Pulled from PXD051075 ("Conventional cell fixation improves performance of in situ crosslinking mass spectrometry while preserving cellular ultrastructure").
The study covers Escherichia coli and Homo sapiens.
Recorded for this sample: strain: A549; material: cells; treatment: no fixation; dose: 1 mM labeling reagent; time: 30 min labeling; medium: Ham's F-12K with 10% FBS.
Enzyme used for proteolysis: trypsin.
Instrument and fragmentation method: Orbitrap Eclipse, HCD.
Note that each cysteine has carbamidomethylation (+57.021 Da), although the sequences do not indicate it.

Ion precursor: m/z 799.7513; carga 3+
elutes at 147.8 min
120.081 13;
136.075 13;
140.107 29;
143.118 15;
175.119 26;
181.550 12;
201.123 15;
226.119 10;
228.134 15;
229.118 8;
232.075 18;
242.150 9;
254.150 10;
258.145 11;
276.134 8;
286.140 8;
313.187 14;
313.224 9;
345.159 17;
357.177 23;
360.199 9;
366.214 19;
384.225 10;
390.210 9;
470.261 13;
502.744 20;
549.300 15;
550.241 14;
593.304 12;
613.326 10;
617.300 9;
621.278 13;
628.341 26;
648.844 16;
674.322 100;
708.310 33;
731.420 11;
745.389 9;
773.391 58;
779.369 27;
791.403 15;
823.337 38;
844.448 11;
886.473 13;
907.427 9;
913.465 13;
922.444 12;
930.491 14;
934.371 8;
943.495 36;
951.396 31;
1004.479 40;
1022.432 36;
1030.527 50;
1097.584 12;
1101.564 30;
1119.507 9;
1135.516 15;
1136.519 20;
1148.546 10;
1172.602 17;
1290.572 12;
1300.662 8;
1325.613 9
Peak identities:
m/z 175.12: y1 +R
m/z 360.20: y3 +NA
m/z 617.30: y5 +QE
m/z 674.32: y6 +G
m/z 773.39: y7 +V
m/z 886.47: y8 +L
m/z 943.50: y9 +G
m/z 1030.53: y10 +S
m/z 1101.56: y11 +A
m/z 1172.60: y12 +A
m/z 1300.66: y13 +Q
m/z 228.13: b3 +GLG
m/z 913.47: b10
m/z 1097.58: b11 +K(+56.03)
m/z 549.30: b11²⁺
m/z 613.33: b12²⁺ +Q
m/z 648.84: b13²⁺ +A
m/z 143.12: a2
m/z 242.15: int GLA
m/z 258.15: int SGL
m/z 286.14: int GLD
m/z 384.23: int AK(+56.03)Q
Interpretation: GLGLDESGLAK(+56.03)QAASGLVGQENAR
Posterior probability: 90%
Not ruled out: none
Modified residues: propionylation on K11
Elemental formula: C100H169N31O37
Precursor error: +1.0 ppm
Intensity explained: 41%
Cleavages seen: 13 of 23
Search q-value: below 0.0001
Order not fixed by the main ion series: G1-G3, L4-A10, Q20-E21, N22-A23